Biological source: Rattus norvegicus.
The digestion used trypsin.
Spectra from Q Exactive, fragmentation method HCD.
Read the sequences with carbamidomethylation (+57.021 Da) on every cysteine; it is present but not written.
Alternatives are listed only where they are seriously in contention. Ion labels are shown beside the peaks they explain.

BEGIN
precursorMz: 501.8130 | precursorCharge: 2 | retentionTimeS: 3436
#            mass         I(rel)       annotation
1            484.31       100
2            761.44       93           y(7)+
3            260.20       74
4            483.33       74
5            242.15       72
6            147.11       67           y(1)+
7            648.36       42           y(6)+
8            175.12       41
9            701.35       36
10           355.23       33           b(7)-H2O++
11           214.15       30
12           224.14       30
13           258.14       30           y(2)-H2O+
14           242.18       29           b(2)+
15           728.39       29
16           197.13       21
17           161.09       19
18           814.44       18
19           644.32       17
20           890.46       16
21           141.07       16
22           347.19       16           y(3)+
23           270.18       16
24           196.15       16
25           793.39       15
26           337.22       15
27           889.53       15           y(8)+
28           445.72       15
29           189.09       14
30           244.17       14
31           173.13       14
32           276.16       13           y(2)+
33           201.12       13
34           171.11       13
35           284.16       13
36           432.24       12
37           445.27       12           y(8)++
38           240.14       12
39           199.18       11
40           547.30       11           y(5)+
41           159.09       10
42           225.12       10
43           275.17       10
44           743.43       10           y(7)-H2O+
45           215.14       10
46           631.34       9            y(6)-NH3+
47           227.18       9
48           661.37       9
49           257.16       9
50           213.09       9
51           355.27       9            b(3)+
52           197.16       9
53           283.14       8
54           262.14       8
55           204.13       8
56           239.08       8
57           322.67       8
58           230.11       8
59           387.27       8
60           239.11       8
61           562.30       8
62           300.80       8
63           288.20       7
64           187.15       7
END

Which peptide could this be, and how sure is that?
1) IKLTSIAEK | secure, 99%

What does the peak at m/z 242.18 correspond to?
The signal at m/z 242.18 is annotated b(2)+: the first 2 residues (IK), charge 1+.

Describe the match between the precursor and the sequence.
Compared with the calculated m/z (501.8133), the error amounts to -0.6 ppm.

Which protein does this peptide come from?
Histidine ammonia-lyase (Hal, P21213), residues 136 to 144.